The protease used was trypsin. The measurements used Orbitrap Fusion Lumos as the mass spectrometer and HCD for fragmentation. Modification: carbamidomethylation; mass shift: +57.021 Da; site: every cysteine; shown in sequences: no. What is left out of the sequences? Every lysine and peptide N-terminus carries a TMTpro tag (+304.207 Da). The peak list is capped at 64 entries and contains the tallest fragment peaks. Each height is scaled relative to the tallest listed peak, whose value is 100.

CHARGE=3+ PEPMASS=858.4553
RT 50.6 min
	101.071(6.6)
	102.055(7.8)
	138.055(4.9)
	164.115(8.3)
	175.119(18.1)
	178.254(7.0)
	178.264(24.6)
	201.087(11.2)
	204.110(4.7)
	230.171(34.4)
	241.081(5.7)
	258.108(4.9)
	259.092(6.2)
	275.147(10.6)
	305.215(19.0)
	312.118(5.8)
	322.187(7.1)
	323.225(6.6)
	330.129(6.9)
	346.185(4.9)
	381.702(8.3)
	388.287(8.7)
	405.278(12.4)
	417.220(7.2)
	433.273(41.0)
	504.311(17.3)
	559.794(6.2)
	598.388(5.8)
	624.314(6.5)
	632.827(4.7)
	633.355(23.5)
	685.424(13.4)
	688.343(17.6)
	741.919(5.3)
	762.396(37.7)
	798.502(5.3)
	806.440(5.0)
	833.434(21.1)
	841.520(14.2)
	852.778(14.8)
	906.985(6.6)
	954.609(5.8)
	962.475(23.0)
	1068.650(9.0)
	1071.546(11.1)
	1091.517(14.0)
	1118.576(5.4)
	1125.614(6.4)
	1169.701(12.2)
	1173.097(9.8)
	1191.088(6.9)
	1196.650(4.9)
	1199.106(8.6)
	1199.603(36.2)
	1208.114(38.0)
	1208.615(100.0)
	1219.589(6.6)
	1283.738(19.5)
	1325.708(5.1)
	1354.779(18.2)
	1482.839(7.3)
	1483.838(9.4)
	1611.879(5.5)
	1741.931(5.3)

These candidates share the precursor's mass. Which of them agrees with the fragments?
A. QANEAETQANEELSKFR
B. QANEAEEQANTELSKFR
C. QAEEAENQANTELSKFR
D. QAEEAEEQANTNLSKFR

Candidate D. Matched b and y ions: 6 for A, 6 for B, 12 for C and 20 for D.

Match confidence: almost certain
Fragment ions:
| m/z | ion |
|---|---|
| 101.071 | imm. Q |
| 102.055 | imm. E |
| 175.119 | y1 |
| 305.215 | intact tag |
| 312.118 | int(AEE-H2O) |
| 322.187 | y2 |
| 330.129 | int(AEE) |
| 405.278 | a1 |
| 433.273 | b1 |
| 504.311 | b2 |
| 633.355 | b3 |
| 741.919 | y10(2+) |
| 762.396 | b4 |
| 806.440 | y11(2+) |
| 833.434 | b5 |
| 841.520 | y4 |
| 852.778 | p-NH3(3+) |
| 954.609 | y5 |
| 962.475 | b6 |
| 1068.650 | y6 |
| 1091.517 | b7 |
| 1169.701 | y7 |
| 1219.589 | b8 |
| 1283.738 | y8 |
| 1354.779 | y9 |
| 1482.839 | y10 |
| 1483.838 | y10 M+1 |
| 1611.879 | y11 |